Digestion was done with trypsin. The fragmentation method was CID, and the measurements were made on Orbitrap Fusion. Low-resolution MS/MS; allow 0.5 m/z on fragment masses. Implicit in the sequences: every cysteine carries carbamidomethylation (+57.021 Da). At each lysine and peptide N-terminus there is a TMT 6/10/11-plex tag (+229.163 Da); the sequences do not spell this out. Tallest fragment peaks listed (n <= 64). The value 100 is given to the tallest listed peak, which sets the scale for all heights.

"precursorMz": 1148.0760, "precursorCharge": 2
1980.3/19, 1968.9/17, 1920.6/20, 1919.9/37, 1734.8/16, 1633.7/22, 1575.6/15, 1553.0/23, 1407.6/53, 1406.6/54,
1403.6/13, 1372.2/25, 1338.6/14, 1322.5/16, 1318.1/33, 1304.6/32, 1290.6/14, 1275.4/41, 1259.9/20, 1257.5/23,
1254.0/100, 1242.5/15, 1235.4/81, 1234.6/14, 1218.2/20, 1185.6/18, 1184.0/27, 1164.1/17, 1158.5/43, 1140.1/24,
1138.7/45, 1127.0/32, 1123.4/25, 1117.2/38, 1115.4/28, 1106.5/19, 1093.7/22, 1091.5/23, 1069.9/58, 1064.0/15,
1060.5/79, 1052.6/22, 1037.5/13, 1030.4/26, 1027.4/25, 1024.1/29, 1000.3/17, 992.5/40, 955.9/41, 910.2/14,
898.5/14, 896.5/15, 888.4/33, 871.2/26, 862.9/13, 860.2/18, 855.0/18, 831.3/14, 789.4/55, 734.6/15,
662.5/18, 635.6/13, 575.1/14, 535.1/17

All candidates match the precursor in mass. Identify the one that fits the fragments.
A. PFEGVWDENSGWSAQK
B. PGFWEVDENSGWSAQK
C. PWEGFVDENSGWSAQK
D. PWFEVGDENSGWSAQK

D, peptide PWFEVGDENSGWSAQK.

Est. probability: 99%
Explained peaks: y4 at 662.5, b4 at 789.4, b5 at 888.4, y7 at 992.5, b7 at 1060.5, y8 at 1106.5, precursor-18^2 at 1138.7, y9 at 1235.4, y11 at 1407.6, b12 at 1633.7, b15 at 1919.9, y15 at 1968.9